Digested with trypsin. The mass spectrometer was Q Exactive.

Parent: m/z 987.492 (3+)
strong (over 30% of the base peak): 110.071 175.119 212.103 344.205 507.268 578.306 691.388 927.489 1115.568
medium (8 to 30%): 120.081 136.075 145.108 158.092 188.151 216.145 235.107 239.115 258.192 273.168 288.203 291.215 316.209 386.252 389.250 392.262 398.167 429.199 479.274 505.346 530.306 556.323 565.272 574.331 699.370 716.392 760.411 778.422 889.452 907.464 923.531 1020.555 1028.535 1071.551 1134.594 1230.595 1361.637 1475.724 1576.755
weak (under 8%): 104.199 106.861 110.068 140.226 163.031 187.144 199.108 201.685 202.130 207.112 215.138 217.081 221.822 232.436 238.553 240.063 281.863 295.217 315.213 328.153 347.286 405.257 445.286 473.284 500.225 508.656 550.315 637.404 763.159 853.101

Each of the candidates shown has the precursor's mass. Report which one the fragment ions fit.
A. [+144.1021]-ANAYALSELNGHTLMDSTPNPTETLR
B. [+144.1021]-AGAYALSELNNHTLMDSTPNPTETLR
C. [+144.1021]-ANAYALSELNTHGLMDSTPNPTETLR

[+144.1021]-AGAYALSELNNHTLMDSTPNPTETLR, labeled B. Matches among the b and y ions: 10 for A, 19 for B and 10 for C.

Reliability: 99%
Ion assignments:
* 175.119 = y1
* 288.203 = y2
* 389.250 = y3
* 716.392 = y6
* 927.489 = y8
* 1028.535 = y9
* 1115.568 = y10
* 1230.595 = y11
* 1361.637 = y12
* 216.145 = b1
* 273.168 = b2
* 344.205 = b3
* 507.268 = b4
* 578.306 = b5
* 691.388 = b6
* 778.422 = b7
* 907.464 = b8
* 1020.555 = b9
* 1134.594 = b10
* 158.092 = y1-NH3
* 699.370 = y6-NH3
* 760.411 = b7-H2O
* 889.452 = b8-H2O
* 188.151 = a1
* 316.209 = a3
* 479.274 = a4
* 187.144 = int TL-CO
* 199.108 = int TP
* 207.112 = int AY-CO
* 212.103 = int PN
* 215.138 = int TL
* 217.081 = int SE
* 235.107 = int AY
* 239.115 = int HT
* 328.153 = int PTE
* 429.199 = int PTET
* 110.071 = imm(H)
* 136.075 = imm(Y)
* 145.108 = cleaved tag